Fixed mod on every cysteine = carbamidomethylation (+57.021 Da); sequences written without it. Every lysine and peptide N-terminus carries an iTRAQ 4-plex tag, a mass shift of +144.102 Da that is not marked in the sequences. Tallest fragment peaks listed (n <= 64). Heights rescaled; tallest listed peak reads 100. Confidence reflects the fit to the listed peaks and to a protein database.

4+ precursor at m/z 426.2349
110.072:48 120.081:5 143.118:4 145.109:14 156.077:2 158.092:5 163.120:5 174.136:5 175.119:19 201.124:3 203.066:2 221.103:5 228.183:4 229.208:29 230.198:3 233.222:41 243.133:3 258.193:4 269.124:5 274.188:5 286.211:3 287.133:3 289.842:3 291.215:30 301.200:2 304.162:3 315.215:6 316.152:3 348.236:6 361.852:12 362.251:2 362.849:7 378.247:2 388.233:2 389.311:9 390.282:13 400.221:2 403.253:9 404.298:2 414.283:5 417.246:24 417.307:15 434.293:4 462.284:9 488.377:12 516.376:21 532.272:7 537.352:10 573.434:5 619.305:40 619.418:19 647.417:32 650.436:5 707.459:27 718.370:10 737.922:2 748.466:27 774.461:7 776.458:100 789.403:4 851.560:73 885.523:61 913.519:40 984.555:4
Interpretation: KVMEHAVSDLER
Estimated confidence: firm
Error: -1.1 ppm
Share of listed intensity explained: 59%
Bonds covered: 11 of 11
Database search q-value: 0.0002
From protein: Large ribosomal subunit protein uL5 (rplE, Q5F5T9)
Residues: 48-59
Organism: Neisseria gonorrhoeae
Observed mass: 1700.910 Da
Order not shown by the fragments: none
Matched peaks:
110.072 48 Imm-H
120.081 5 ?
143.118 4 ?
145.109 14 cleaved tag
156.077 2 ?
158.092 5 y_1-NH3
163.120 5 ?
174.136 5 ?
175.119 19 y_1
201.124 3 ?
203.066 2 internal SD
221.103 5 ?
228.183 4 ?
229.208 29 ?
230.198 3 ?
233.222 41 ?
243.133 3 internal LE
258.193 4 ?
269.124 5 ?
274.188 5 ?
286.211 3 ?
287.133 3 y_2-NH3
289.842 3 ?
291.215 30 ?
301.200 2 ?
304.162 3 y_2
315.215 6 ?
316.152 3 internal SDL
348.236 6 ?
361.852 12 ?
362.251 2 ?
362.849 7 ?
378.247 2 ?
388.233 2 ?
389.311 9 a_1
390.282 13 ?
400.221 2 y_3-NH3
403.253 9 ?
404.298 2 ?
414.283 5 ?
417.246 24 y_3
417.307 15 b_1
434.293 4 ?
462.284 9 ?
488.377 12 a_2
516.376 21 b_2
532.272 7 y_4
537.352 10 ?
573.434 5 ?
619.305 40 y_5
619.418 19 a_3
647.417 32 b_3
650.436 5 ?
707.459 27 ?
718.370 10 y_6
737.922 2 ?
748.466 27 a_4
774.461 7 ?
776.458 100 b_4
789.403 4 ?
851.560 73 ?
885.523 61 a_5
913.519 40 b_5
984.555 4 b_6

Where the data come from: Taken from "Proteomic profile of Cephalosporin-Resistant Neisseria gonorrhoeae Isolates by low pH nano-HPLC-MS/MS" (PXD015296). The sample comes from Neisseria gonorrhoeae. Sample details: material: cells; medium: GC agar; time: 20 h growth; extract: whole-cell lysate, tryptic peptides; itraq channels: reference strain ATCC 49226 (114) and three cephalosporin-resistant clinical isolates (115, 116, 117). The digest was prepared with trypsin. Data were collected on Q Exactive.